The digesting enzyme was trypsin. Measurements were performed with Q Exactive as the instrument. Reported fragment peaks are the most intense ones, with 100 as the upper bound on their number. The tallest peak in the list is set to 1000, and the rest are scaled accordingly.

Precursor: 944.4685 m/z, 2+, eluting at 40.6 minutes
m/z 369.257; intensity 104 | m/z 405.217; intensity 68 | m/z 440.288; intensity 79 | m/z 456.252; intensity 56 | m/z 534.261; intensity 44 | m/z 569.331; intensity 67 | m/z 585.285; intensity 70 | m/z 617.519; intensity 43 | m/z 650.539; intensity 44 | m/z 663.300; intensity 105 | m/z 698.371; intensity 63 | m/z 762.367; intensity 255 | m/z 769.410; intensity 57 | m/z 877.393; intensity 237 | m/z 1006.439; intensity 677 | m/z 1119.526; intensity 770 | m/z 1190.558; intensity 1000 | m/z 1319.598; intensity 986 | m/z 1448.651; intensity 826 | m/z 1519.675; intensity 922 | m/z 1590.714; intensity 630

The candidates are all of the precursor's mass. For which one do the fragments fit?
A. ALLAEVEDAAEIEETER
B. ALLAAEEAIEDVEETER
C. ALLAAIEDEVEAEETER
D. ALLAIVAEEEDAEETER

It's B: ALLAAEEAIEDVEETER. How many b and y ions does each candidate match? 6 for A, 17 for B, 8 for C and 6 for D.

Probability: 0.99
Ion assignments:
ion	m/z
y10	1190.558
y11	1319.598
y13	1519.675
y12	1448.651
y9	1119.526
y8	1006.439
y14	1590.714
y6	762.367
y7	877.393
y5	663.300
b4	369.257
b5	440.288
y3	405.217
b6	569.331
b7	698.371
b8	769.410
y4	534.261